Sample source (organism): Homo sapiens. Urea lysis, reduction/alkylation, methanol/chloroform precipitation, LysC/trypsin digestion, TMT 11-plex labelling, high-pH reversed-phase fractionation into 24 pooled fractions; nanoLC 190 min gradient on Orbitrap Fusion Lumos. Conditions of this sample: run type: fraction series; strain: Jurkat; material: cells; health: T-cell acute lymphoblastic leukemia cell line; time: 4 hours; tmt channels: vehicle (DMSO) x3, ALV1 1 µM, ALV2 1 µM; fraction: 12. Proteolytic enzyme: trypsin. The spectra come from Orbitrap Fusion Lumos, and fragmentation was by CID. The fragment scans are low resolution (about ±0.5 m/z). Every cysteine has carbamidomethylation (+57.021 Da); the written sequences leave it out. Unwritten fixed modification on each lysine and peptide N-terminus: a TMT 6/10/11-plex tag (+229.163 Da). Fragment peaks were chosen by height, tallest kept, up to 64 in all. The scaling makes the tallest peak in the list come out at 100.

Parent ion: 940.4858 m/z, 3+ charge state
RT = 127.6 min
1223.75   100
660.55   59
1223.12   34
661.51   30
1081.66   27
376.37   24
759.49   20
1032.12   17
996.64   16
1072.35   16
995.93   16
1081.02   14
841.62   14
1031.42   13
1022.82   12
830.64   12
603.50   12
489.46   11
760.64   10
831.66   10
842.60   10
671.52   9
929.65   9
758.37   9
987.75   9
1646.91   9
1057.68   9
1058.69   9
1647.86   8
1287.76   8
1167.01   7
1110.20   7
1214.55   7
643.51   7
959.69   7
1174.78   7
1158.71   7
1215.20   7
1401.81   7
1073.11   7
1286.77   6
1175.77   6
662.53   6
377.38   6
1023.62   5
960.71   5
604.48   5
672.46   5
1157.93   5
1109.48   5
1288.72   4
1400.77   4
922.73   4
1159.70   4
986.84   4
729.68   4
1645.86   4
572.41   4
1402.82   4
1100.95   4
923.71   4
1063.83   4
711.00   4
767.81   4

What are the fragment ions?
376.37 -> y1, 489.46 -> y2, 603.50 -> y3, 660.55 -> y4, 759.49 -> y5, 830.64 -> y6, 959.69 -> y7, 1174.78 -> y9, 572.41 -> b3, 671.52 -> b4, 841.62 -> b6, 1057.68 -> b8, 1158.71 -> b9, 1286.77 -> b10, 1400.77 -> b11, 729.68 -> b12++, 1645.86 -> b14, 995.93 -> b17++, 1031.42 -> b18++, 1081.02 -> b19++, 1287.76 -> y10-H2O, 1401.81 -> y12-H2O, 758.37 -> b13++ or y13-H2O++, 377.38 -> y1 M+1, 604.48 -> y3 M+1, 661.51 -> y4 M+1, 672.46 -> b4 M+1, 760.64 -> y5 M+1, 960.71 -> y7 M+1, 1159.70 -> b9 M+1, 1175.77 -> y9 M+1

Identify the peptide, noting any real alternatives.
1) PMNVGLSETQNGGMSQEAVGNIK (99%)

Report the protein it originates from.
ATP-dependent RNA helicase DDX18 (DDX18, Q9NVP1), residues 60 to 82.

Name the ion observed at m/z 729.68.
You are looking at b12++ at m/z 729.68, which corresponds to the first 12 residues (PMNVGLSETQNG), charge 2+.

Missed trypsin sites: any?
It has none.

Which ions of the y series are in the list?
y1, y2, y3, y4, y5, y6, y7 and y9.